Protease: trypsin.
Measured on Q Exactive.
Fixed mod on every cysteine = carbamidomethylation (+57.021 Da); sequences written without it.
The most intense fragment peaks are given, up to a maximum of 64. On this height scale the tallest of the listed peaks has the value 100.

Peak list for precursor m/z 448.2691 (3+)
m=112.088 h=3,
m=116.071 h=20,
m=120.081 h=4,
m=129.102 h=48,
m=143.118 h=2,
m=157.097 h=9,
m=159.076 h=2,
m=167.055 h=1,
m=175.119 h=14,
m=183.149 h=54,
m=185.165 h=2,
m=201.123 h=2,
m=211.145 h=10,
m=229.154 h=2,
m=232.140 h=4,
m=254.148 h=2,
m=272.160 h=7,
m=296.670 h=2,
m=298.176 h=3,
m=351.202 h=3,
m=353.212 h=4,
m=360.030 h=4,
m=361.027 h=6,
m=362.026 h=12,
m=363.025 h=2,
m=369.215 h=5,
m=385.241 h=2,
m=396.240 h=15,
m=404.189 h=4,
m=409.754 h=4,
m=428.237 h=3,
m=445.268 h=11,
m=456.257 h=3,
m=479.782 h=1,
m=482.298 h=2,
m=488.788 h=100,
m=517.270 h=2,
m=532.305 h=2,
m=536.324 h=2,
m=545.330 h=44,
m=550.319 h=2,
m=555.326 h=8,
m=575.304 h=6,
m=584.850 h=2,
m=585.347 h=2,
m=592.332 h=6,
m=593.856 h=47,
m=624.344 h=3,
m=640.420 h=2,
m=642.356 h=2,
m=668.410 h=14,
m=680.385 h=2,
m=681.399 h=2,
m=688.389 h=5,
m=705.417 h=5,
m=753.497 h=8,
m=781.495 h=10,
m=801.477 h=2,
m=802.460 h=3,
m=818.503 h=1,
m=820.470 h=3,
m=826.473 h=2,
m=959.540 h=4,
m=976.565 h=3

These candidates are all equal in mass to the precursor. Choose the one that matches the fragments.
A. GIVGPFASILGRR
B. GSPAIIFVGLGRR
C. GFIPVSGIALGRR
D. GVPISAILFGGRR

D, i.e. GVPISAILFGGRR.

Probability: 0.99
What each peak is:
ion	m/z
R-NH3 immonium	112.09
F immonium	120.08
a2	129.10
b2	157.10
int. SA	159.08
y1	175.12
int. PI-CO	183.15
int. IS	201.12
int. PI	211.15
b3	254.15
int. ISA	272.16
y5^2	296.67
int. PIS	298.18
y6^2	353.21
int. PISA	369.22
y11^3	396.24
y7^2	409.75
y4-NH3	428.24
y4	445.27
y9-H2O^2	479.78
int. PISAI	482.30
y9^2	488.79
y10-H2O^2	536.32
y10^2	545.33
y5-NH3	575.30
b12^2	584.85
y11-NH3^2	585.35
y5	592.33
y11^2	593.86
y6-NH3	688.39
y6	705.42
y7-NH3	801.48
y7	818.50
y9-NH3	959.54
y9	976.57
Apparently also in the isolation window: RLADVLLP [z=2] - y1 116.07, y2 229.15, b4 456.26, b5 555.33, b6 668.41, b7 781.50